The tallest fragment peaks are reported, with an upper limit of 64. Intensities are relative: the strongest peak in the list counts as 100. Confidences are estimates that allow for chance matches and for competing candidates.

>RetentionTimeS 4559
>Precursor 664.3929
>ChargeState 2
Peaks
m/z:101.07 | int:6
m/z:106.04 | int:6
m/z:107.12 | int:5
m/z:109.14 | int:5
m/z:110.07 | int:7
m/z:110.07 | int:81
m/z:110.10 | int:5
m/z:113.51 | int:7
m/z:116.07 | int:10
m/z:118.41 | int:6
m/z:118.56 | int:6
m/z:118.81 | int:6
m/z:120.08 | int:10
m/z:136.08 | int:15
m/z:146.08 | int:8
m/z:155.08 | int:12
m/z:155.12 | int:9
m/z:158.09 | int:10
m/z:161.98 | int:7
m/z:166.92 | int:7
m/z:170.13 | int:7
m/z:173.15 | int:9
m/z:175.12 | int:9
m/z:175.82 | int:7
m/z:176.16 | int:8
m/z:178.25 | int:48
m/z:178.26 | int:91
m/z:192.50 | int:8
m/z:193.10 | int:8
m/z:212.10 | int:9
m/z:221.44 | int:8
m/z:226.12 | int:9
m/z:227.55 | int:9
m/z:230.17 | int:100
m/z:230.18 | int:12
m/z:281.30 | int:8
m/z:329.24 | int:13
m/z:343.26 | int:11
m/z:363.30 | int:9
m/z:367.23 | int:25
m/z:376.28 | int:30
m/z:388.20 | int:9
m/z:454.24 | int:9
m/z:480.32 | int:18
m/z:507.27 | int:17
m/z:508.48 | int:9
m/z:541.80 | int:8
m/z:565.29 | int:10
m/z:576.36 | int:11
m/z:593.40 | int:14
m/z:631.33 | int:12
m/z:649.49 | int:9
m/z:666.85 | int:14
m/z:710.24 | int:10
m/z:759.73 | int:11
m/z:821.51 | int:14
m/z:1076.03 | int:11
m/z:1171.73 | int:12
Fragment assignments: 101.07 -> immonium Q, 110.07 -> immonium H, 120.08 -> immonium F, 158.09 -> y1-NH3, 175.12 -> y1, 230.17 -> cleaved tag, 367.23 -> b1, 480.32 -> b2, 507.27 -> y4, 593.40 -> b3, 821.51 -> b5
Possible identities:
#1 (tmt)-HILIDQGFR, 0.95
Chemical formula: C58[13C]4H99N16[15N]O15
Calculated monoisotopic mass: 1326.7611 Da
Intensity explained: 35%
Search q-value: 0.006
Precursor neutral mass: 1326.771 Da
Residues the ladder does not order: I4-D5, Q6-F8

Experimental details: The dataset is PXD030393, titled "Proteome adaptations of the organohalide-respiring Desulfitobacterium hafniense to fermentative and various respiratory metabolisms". Sampled organism(s): Desulfitobacterium hafniense DCB-2. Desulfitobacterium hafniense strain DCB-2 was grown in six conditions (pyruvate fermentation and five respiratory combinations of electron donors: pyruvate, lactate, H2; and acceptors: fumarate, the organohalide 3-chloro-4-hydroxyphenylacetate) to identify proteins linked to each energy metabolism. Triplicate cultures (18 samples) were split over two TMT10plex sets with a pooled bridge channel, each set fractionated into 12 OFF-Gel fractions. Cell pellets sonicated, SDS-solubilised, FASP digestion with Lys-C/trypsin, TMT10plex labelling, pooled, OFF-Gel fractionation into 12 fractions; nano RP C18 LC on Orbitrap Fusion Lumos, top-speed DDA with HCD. Protein digestion was performed with trypsin. Setup: Orbitrap Fusion Lumos, HCD.